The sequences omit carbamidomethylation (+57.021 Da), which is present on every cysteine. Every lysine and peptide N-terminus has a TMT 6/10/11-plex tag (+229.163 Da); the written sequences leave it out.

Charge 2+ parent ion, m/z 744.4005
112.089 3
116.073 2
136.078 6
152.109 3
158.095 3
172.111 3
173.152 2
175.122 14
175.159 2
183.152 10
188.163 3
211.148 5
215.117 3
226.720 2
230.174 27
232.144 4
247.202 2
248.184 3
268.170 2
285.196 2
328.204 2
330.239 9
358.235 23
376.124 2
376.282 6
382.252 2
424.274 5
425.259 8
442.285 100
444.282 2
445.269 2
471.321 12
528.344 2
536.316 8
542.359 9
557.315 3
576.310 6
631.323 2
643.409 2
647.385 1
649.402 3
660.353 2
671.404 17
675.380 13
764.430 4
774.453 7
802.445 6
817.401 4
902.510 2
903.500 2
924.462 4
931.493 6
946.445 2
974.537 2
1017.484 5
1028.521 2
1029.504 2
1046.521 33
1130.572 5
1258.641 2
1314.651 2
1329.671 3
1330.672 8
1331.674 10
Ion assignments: 175.12 [y_1] | 232.14 [y_2] | 442.29 [y_4] | 557.32 [y_5] | 817.40 [y_7] | 946.45 [y_8] | 1017.48 [y_9] | 1130.57 [y_10] | 358.24 [b_1] | 471.32 [b_2] | 542.36 [b_3] | 671.40 [b_4] | 802.45 [b_5] | 931.49 [b_6] | 1046.52 [b_7] | 158.10 [y_1-NH3] | 215.12 [y_2-NH3] | 328.20 [y_3-NH3] | 424.27 [y_4-H2O] | 425.26 [y_4-NH3] | 330.24 [a_1] | 643.41 [a_4] | 903.50 [a_6] | 183.15 [internal PI-CO] | 211.15 [internal PI] | 268.17 [internal PIG] | 376.12 [internal MED] | 112.09 [Imm-R-NH3] | 230.17 [whole tag]
Sequence: QLAEMEDPIGR, 99%
Monoisotopic mass: 1486.7653 Da
Precursor mass error: +14.2 ppm
Bonds covered: 9 of 10
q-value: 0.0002
Residues whose order the peaks leave open: P8-I9
Probably co-isolated: NTMVVQGSTYCDICK (3+, m/z 745.39): 376.28 [y_1] | 445.27 [b_2] | 536.32 [y_2] | 576.31 [b_3] | 649.40 [y_3] | 675.38 [b_4] | 764.43 [y_4] | 774.45 [b_5] | 902.51 [b_6] | 924.46 [y_5]

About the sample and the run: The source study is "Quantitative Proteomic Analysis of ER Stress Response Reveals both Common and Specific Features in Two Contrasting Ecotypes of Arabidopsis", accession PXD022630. Sample from Arabidopsis thaliana. The sample: material: whole seedlings. Proteolysis: trypsin. Data were collected with HCD fragmentation on Q Exactive.